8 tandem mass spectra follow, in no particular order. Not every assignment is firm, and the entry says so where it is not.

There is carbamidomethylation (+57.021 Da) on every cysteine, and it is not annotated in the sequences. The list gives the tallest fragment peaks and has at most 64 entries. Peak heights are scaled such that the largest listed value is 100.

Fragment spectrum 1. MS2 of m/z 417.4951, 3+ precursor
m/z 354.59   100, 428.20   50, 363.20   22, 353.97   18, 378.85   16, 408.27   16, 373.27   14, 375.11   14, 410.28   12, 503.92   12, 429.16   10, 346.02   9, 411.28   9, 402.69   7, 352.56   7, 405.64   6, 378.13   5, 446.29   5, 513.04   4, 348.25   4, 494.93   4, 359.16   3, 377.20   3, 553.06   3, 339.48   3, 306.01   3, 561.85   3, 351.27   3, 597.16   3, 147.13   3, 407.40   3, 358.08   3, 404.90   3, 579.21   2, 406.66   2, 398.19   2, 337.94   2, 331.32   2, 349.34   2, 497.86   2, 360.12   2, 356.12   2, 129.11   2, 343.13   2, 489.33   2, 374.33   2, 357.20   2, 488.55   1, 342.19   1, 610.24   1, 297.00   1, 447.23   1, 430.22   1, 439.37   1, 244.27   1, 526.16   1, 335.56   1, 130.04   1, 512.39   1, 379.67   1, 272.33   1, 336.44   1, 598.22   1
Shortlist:
- DKSS[Phospho]LDGGPS[Phospho]K | 60%
- DKS[Phospho]SLDGGPS[Phospho]K | 30%
The fragments leave the site open.
Assigned peaks (best match):
m/z 354.59   100 [b6-H2O^2+], 428.20   50 [?], 363.20   22 [?], 353.97   18 [?], 378.85   16 [?], 408.27   16 [?], 373.27   14 [?], 375.11   14 [?], 410.28   12 [?], 503.92   12 [b10-H3PO4^2+], 429.16   10 [?], 346.02   9 [?], 411.28   9 [?], 402.69   7 [?], 352.56   7 [?], 405.64   6 [?], 378.13   5 [?], 446.29   5 [?], 513.04   4 [?], 348.25   4 [?], 494.93   4 [?], 359.16   3 [?], 377.20   3 [y7^2+], 553.06   3 [?], 339.48   3 [?], 306.01   3 [?], 561.85   3 [?], 351.27   3 [?], 597.16   3 [?], 147.13   3 [y1], 407.40   3 [?], 358.08   3 [?], 404.90   3 [?], 579.21   2 [?], 406.66   2 [?], 398.19   2 [?], 337.94   2 [?], 331.32   2 [?], 349.34   2 [?], 497.86   2 [?], 360.12   2 [?], 356.12   2 [?], 129.11   2 [?], 343.13   2 [?], 489.33   2 [?], 374.33   2 [?], 357.20   2 [?], 488.55   1 [?], 342.19   1 [?], 610.24   1 [?], 297.00   1 [?], 447.23   1 [?], 430.22   1 [?], 439.37   1 [?], 244.27   1 [?], 526.16   1 [?], 335.56   1 [?], 130.04   1 [?], 512.39   1 [?], 379.67   1 [?], 272.33   1 [?], 336.44   1 [?], 598.22   1 [?]

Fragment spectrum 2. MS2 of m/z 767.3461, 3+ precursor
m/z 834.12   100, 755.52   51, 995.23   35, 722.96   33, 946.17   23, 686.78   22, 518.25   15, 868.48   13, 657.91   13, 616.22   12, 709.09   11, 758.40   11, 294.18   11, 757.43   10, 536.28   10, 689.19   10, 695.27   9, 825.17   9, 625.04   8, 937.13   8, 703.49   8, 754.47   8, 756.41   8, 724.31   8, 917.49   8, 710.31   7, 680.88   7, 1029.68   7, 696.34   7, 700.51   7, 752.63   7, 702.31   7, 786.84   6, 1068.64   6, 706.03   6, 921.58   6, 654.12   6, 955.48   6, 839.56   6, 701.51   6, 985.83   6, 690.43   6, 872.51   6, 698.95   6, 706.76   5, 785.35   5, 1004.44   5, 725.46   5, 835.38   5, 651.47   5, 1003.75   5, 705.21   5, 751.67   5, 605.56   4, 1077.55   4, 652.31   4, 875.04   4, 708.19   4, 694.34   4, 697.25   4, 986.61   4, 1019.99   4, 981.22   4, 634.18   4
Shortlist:
- ELSHS[Phospho]PPRENSFESSLEFK | 95%
Calculated mass: 2299.0158 Da
Precursor error: +0.3 ppm
From protein: Serine/arginine repetitive matrix protein 2 (Srrm2, Q8BTI8)
Assigned peaks:
m/z 834.12   100 [y14^2+ or b15-H3PO4^2+], 755.52   51 [?], 995.23   35 [b17-H2O^2+], 722.96   33 [?], 946.17   23 [?], 686.78   22 [y17^3+], 518.25   15 [y4-H2O or y13-H2O^3+], 868.48   13 [y15-H3PO4^2+], 657.91   13 [b11^2+ or y16^3+], 616.22   12 [b5-H2O], 709.09   11 [?], 758.40   11 [?], 294.18   11 [y2], 757.43   10 [?], 536.28   10 [y4 or b5-H3PO4], 689.19   10 [?], 695.27   9 [?], 825.17   9 [y14-H2O^2+], 625.04   8 [?], 937.13   8 [y16-H3PO4^2+], 703.49   8 [?], 754.47   8 [?], 756.41   8 [?], 724.31   8 [?], 917.49   8 [y15^2+], 710.31   7 [?], 680.88   7 [?], 1029.68   7 [y17^2+], 696.34   7 [?], 700.51   7 [?], 752.63   7 [?], 702.31   7 [?], 786.84   6 [?], 1068.64   6 [?], 706.03   6 [?], 921.58   6 [?], 654.12   6 [?], 955.48   6 [?], 839.56   6 [?], 701.51   6 [?], 985.83   6 [?], 690.43   6 [?], 872.51   6 [?], 698.95   6 [?], 706.76   5 [?], 785.35   5 [y13^2+], 1004.44   5 [?], 725.46   5 [?], 835.38   5 [?], 651.47   5 [?], 1003.75   5 [?], 705.21   5 [?], 751.67   5 [?], 605.56   4 [?], 1077.55   4 [?], 652.31   4 [?], 875.04   4 [?], 708.19   4 [?], 694.34   4 [?], 697.25   4 [?], 986.61   4 [?], 1019.99   4 [?], 981.22   4 [?], 634.18   4 [b5]

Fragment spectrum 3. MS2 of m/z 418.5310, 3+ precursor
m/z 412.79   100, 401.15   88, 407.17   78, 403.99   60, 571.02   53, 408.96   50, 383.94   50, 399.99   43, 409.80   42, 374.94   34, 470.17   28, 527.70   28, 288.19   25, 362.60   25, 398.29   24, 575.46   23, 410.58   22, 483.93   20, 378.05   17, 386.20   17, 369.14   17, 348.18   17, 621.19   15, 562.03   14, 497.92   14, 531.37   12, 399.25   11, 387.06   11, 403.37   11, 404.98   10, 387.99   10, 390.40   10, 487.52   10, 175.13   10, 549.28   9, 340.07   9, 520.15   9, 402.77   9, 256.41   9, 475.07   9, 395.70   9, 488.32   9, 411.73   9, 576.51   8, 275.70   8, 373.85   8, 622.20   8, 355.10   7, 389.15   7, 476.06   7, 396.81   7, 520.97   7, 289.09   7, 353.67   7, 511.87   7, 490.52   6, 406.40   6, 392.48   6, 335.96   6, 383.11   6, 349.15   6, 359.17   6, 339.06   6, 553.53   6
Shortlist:
- HHFYS[Phospho]TILR | 35%
- LEGDS[Phospho]PSSILR | 20%
- HHFYST[Phospho]ILR | 15%
Assigned peaks (best match):
m/z 412.79   100 [precursor-H2O^3+], 401.15   88 [y3], 407.17   78 [?], 403.99   60 [?], 571.02   53 [?], 408.96   50 [?], 383.94   50 [?], 399.99   43 [?], 409.80   42 [?], 374.94   34 [?], 470.17   28 [?], 527.70   28 [?], 288.19   25 [y2], 362.60   25 [?], 398.29   24 [?], 575.46   23 [?], 410.58   22 [?], 483.93   20 [b7^2+], 378.05   17 [?], 386.20   17 [precursor-H3PO4^3+], 369.14   17 [?], 348.18   17 [?], 621.19   15 [?], 562.03   14 [?], 497.92   14 [?], 531.37   12 [?], 399.25   11 [?], 387.06   11 [?], 403.37   11 [?], 404.98   10 [?], 387.99   10 [?], 390.40   10 [?], 487.52   10 [?], 175.13   10 [y1], 549.28   9 [?], 340.07   9 [?], 520.15   9 [?], 402.77   9 [?], 256.41   9 [?], 475.07   9 [?], 395.70   9 [?], 488.32   9 [?], 411.73   9 [?], 576.51   8 [?], 275.70   8 [?], 373.85   8 [?], 622.20   8 [?], 355.10   7 [?], 389.15   7 [?], 476.06   7 [?], 396.81   7 [?], 520.97   7 [?], 289.09   7 [?], 353.67   7 [?], 511.87   7 [?], 490.52   6 [y7^2+], 406.40   6 [?], 392.48   6 [?], 335.96   6 [?], 383.11   6 [?], 349.15   6 [?], 359.17   6 [?], 339.06   6 [?], 553.53   6 [?]

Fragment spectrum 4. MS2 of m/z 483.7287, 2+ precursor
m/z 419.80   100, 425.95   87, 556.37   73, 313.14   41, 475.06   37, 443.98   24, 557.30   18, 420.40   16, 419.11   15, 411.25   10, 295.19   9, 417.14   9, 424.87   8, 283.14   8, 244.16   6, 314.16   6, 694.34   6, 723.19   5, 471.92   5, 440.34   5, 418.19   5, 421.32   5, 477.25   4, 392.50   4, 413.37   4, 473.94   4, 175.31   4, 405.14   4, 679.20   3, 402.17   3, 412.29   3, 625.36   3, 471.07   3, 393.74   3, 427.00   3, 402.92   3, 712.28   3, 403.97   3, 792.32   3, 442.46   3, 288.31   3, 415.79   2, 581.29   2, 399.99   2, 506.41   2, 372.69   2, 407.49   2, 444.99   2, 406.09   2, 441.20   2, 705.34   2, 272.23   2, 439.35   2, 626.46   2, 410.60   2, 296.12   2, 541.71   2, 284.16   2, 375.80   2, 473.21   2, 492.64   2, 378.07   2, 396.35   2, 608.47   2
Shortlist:
- RSS[Phospho]PGNLR | 98%
Calculated mass: 965.4444 Da
Precursor error: -1.6 ppm
From protein: Phostensin (Ppp1r18, Q8BQ30)
Assigned peaks:
m/z 419.80   100 [?], 425.95   87 [?], 556.37   73 [y5], 313.14   41 [b3-H3PO4], 475.06   37 [precursor-H2O^2+], 443.98   24 [?], 557.30   18 [y5 M+1], 420.40   16 [?], 419.11   15 [?], 411.25   10 [b3], 295.19   9 [?], 417.14   9 [?], 424.87   8 [?], 283.14   8 [?], 244.16   6 [b2], 314.16   6 [?], 694.34   6 [b7-H3PO4], 723.19   5 [?], 471.92   5 [?], 440.34   5 [?], 418.19   5 [?], 421.32   5 [?], 477.25   4 [?], 392.50   4 [?], 413.37   4 [?], 473.94   4 [?], 175.31   4 [y1], 405.14   4 [?], 679.20   3 [b6], 402.17   3 [y3], 412.29   3 [b3 M+1], 625.36   3 [y6-H3PO4], 471.07   3 [?], 393.74   3 [?], 427.00   3 [?], 402.92   3 [?], 712.28   3 [y7-H3PO4], 403.97   3 [?], 792.32   3 [?], 442.46   3 [?], 288.31   3 [y2], 415.79   2 [?], 581.29   2 [b6-H3PO4], 399.99   2 [?], 506.41   2 [?], 372.69   2 [?], 407.49   2 [?], 444.99   2 [?], 406.09   2 [?], 441.20   2 [?], 705.34   2 [?], 272.23   2 [?], 439.35   2 [?], 626.46   2 [?], 410.60   2 [?], 296.12   2 [?], 541.71   2 [?], 284.16   2 [?], 375.80   2 [?], 473.21   2 [?], 492.64   2 [?], 378.07   2 [?], 396.35   2 [?], 608.47   2 [?]

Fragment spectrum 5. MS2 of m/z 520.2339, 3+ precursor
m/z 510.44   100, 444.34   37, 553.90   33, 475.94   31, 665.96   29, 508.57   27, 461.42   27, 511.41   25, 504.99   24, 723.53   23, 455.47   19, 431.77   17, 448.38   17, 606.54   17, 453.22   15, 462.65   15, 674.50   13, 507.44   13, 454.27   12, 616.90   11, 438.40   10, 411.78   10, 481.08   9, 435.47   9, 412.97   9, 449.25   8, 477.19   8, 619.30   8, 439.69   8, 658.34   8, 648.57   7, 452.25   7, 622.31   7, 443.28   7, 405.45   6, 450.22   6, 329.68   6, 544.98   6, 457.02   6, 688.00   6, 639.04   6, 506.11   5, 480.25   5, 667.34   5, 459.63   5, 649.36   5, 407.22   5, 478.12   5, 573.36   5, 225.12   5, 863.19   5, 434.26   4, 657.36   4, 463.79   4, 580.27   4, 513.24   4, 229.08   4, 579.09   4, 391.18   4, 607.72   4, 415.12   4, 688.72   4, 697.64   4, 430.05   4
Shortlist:
- IDSHPSPS[Phospho]HSSTVK | 55%
- IDSHPS[Phospho]PSHSSTVK | 40%
The fragments leave the site open.
From protein: THO complex subunit 2 (Thoc2, B1AZI6)
Assigned peaks (best match):
m/z 510.44   100 [?], 444.34   37 [y12^3+], 553.90   33 [y10^2+], 475.94   31 [?], 665.96   29 [y12^2+], 508.57   27 [?], 461.42   27 [?], 511.41   25 [?], 504.99   24 [y10-H3PO4^2+ or y9^2+], 723.53   23 [y13^2+], 455.47   19 [?], 431.77   17 [?], 448.38   17 [?], 606.54   17 [b11^2+], 453.22   15 [b4], 462.65   15 [?], 674.50   13 [y13-H3PO4^2+], 507.44   13 [?], 454.27   12 [?], 616.90   11 [y12-H3PO4^2+], 438.40   10 [?], 411.78   10 [?], 481.08   9 [?], 435.47   9 [?], 412.97   9 [?], 449.25   8 [?], 477.19   8 [?], 619.30   8 [b6-H2O], 439.69   8 [?], 658.34   8 [y6], 648.57   7 [?], 452.25   7 [?], 622.31   7 [y11^2+], 443.28   7 [?], 405.45   6 [?], 450.22   6 [?], 329.68   6 [?], 544.98   6 [?], 457.02   6 [?], 688.00   6 [?], 639.04   6 [?], 506.11   5 [?], 480.25   5 [?], 667.34   5 [?], 459.63   5 [?], 649.36   5 [?], 407.22   5 [?], 478.12   5 [?], 573.36   5 [y11-H3PO4^2+], 225.12   5 [?], 863.19   5 [?], 434.26   4 [y4], 657.36   4 [?], 463.79   4 [?], 580.27   4 [?], 513.24   4 [?], 229.08   4 [b2], 579.09   4 [?], 391.18   4 [?], 607.72   4 [?], 415.12   4 [?], 688.72   4 [?], 697.64   4 [?], 430.05   4 [?]

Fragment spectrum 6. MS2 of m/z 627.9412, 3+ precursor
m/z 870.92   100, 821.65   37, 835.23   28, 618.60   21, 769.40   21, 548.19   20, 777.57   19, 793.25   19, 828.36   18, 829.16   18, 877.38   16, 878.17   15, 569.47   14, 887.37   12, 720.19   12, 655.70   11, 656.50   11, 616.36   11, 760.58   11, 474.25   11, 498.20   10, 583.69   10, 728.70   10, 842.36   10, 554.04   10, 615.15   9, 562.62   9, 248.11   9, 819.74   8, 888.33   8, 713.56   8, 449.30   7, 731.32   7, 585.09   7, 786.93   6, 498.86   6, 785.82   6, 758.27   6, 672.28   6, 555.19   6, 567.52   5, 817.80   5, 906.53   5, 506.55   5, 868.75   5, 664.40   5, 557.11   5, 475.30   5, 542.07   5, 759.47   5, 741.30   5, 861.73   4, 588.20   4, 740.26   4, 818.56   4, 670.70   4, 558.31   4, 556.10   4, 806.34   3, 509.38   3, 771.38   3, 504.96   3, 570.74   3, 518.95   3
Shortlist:
- KAAADDGEEPKS[Phospho]EPETK | 98%
Calculated mass: 1880.8041 Da
Precursor error: -1.2 ppm
From protein: DNA repair nuclease/redox regulator APEX1 (Apex1, P28352)
Assigned peaks:
m/z 870.92   100 [?], 821.65   37 [?], 835.23   28 [?], 618.60   21 [?], 769.40   21 [?], 548.19   20 [?], 777.57   19 [?], 793.25   19 [?], 828.36   18 [y16-H3PO4^2+], 829.16   18 [?], 877.38   16 [y16^2+], 878.17   15 [?], 569.47   14 [?], 887.37   12 [b9], 720.19   12 [?], 655.70   11 [y11^2+ or b13-H3PO4^2+], 656.50   11 [?], 616.36   11 [?], 760.58   11 [?], 474.25   11 [y4], 498.20   10 [y8^2+], 583.69   10 [?], 728.70   10 [?], 842.36   10 [?], 554.04   10 [?], 615.15   9 [?], 562.62   9 [y9^2+], 248.11   9 [y2], 819.74   8 [b16-H3PO4^2+], 888.33   8 [b9 M+1], 713.56   8 [?], 449.30   7 [y8-H3PO4^2+], 731.32   7 [?], 585.09   7 [?], 786.93   6 [?], 498.86   6 [?], 785.82   6 [?], 758.27   6 [b8], 672.28   6 [y6-H3PO4], 555.19   6 [?], 567.52   5 [?], 817.80   5 [b15^2+], 906.53   5 [?], 506.55   5 [?], 868.75   5 [?], 664.40   5 [y12-H3PO4^2+], 557.11   5 [?], 475.30   5 [?], 542.07   5 [?], 759.47   5 [?], 741.30   5 [?], 861.73   4 [?], 588.20   4 [?], 740.26   4 [?], 818.56   4 [?], 670.70   4 [?], 558.31   4 [?], 556.10   4 [?], 806.34   3 [y14^2+], 509.38   3 [?], 771.38   3 [?], 504.96   3 [?], 570.74   3 [?], 518.95   3 [?]

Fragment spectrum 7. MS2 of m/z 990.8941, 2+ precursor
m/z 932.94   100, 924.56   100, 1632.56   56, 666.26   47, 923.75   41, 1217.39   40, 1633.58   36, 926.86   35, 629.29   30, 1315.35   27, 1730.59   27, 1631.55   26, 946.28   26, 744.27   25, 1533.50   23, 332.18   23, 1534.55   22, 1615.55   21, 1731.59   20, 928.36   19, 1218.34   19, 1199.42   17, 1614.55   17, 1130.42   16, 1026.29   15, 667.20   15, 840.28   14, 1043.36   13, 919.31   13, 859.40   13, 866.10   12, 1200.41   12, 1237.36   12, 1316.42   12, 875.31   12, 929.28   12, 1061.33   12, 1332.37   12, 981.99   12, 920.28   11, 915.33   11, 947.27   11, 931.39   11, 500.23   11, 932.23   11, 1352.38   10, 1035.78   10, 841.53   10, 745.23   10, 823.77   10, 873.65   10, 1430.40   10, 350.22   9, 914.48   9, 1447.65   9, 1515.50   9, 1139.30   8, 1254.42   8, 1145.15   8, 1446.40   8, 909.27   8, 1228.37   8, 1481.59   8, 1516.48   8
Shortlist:
- HIVSNDSS[Phospho]DSDDEAQGPK | 75%
- HIVSNDSSDS[Phospho]DDEAQGPK | 15%
- HIVSNDS[Phospho]SDSDDEAQGPK | 10%
The fragments leave the site open.
From protein: Cytosolic phospholipase A2 (Pla2g4a, P47713)
Assigned peaks (best match):
m/z 932.94   100 [?], 924.56   100 [?], 1632.56   56 [y16-H3PO4], 666.26   47 [b6], 923.75   41 [?], 1217.39   40 [y12-H3PO4], 1633.58   36 [y16-H3PO4 M+1], 926.86   35 [?], 629.29   30 [y6], 1315.35   27 [y12], 1730.59   27 [y16], 1631.55   26 [y15], 946.28   26 [y9], 744.27   25 [y7], 1533.50   23 [y15-H3PO4], 332.18   23 [b3-H2O], 1534.55   22 [y15-H3PO4 M+1], 1615.55   21 [?], 1731.59   20 [y16 M+1], 928.36   19 [y9-H2O], 1218.34   19 [y12-H3PO4 M+1], 1199.42   17 [?], 1614.55   17 [?], 1130.42   16 [y11-H3PO4], 1026.29   15 [?], 667.20   15 [b6 M+1], 840.28   14 [?], 1043.36   13 [y10-H2O], 919.31   13 [?], 859.40   13 [y8], 866.10   12 [?], 1200.41   12 [?], 1237.36   12 [b11], 1316.42   12 [y12 M+1], 875.31   12 [?], 929.28   12 [y9-H2O M+1], 1061.33   12 [y10], 1332.37   12 [y13-H3PO4], 981.99   12 [precursor-H2O^2+], 920.28   11 [b8], 915.33   11 [?], 947.27   11 [y9 M+1], 931.39   11 [?], 500.23   11 [y5], 932.23   11 [?], 1352.38   10 [b12], 1035.78   10 [?], 841.53   10 [?], 745.23   10 [y7 M+1], 823.77   10 [?], 873.65   10 [?], 1430.40   10 [y13], 350.22   9 [b3], 914.48   9 [?], 1447.65   9 [?], 1515.50   9 [?], 1139.30   8 [?], 1254.42   8 [b12-H3PO4], 1145.15   8 [?], 1446.40   8 [?], 909.27   8 [?], 1228.37   8 [y11], 1481.59   8 [b13], 1516.48   8 [?]

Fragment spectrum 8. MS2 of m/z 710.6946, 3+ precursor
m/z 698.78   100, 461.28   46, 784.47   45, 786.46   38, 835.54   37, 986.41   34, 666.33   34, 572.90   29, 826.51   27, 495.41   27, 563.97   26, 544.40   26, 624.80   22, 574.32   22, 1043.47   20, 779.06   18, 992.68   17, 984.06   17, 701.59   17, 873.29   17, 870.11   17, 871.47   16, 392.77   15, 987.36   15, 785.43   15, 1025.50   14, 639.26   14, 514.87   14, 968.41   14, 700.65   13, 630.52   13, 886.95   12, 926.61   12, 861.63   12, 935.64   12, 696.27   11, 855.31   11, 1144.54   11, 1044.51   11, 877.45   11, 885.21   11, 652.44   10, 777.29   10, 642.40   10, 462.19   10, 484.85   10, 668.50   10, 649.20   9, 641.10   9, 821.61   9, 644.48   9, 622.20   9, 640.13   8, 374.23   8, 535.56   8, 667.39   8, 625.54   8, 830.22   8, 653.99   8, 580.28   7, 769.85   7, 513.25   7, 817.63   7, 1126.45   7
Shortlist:
- KLS[Phospho]FTESLTGDSPLLSLNK | 55%
- KLSFTES[Phospho]LTGDSPLLSLNK | 30%
- KLSFT[Phospho]ESLTGDSPLLSLNK | 15%
The fragments leave the site open.
From protein: Nuclear factor NF-kappa-B p105 subunit (Nfkb1, P25799)
Assigned peaks (best match):
m/z 698.78   100 [?], 461.28   46 [y4], 784.47   45 [y7], 786.46   38 [b15-H3PO4^2+], 835.54   37 [b15^2+], 986.41   34 [b8 or y9], 666.33   34 [?], 572.90   29 [y11^2+ or b10^2+], 826.51   27 [b15-H2O^2+], 495.41   27 [b9-H3PO4^2+], 563.97   26 [?], 544.40   26 [b9^2+], 624.80   22 [b12-H3PO4^2+], 574.32   22 [y5], 1043.47   20 [y10], 779.06   18 [b14^2+ or y15-H2O^2+], 992.68   17 [b18^2+ or y18-H2O^2+], 984.06   17 [?], 701.59   17 [?], 873.29   17 [b7], 870.11   17 [?], 871.47   16 [y8], 392.77   15 [y7^2+], 987.36   15 [?], 785.43   15 [y7 M+1], 1025.50   14 [?], 639.26   14 [b5-H2O], 514.87   14 [?], 968.41   14 [b8-H2O], 700.65   13 [?], 630.52   13 [b11^2+], 886.95   12 [?], 926.61   12 [b17-H2O^2+], 861.63   12 [y16^2+], 935.64   12 [b17^2+], 696.27   11 [?], 855.31   11 [b7-H2O], 1144.54   11 [y11 or b10], 1044.51   11 [y10 M+1], 877.45   11 [?], 885.21   11 [?], 652.44   10 [?], 777.29   10 [?], 642.40   10 [?], 462.19   10 [y4 M+1], 484.85   10 [?], 668.50   10 [?], 649.20   9 [?], 641.10   9 [?], 821.61   9 [?], 644.48   9 [?], 622.20   9 [?], 640.13   8 [?], 374.23   8 [y3], 535.56   8 [?], 667.39   8 [?], 625.54   8 [?], 830.22   8 [b16-H3PO4^2+], 653.99   8 [?], 580.28   7 [?], 769.85   7 [b14-H2O^2+], 513.25   7 [y10-H2O^2+], 817.63   7 [?], 1126.45   7 [b10-H2O]

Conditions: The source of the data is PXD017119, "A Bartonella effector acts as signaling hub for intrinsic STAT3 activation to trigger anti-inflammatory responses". This sample is of Mus musculus origin. Instrument used: LTQ Orbitrap Elite. MS2 resolution: low (0.5 m/z tolerance).